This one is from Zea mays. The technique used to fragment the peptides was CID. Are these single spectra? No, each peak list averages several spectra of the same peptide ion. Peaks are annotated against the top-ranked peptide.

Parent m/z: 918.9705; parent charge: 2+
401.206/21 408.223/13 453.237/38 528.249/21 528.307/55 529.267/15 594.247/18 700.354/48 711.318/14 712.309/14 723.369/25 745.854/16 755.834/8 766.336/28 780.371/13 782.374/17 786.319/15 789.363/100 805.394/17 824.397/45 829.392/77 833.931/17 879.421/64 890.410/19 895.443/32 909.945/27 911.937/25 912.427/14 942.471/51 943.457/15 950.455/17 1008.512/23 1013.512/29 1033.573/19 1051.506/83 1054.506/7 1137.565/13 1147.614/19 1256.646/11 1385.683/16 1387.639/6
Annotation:
528.307: y5
700.354: y7
829.392: y8
942.471: y9
1013.512: y10
453.237: b6
711.318: b8
824.397: b9
895.443: b10
1008.512: b11
1137.565: b12
909.945: precursor-H2O++
Ranking:
  GGGPALEELALEGDPNAVK [90%]
Chemical formula: C79H129N21O29; Calculated monoisotopic mass: 1835.9265 Da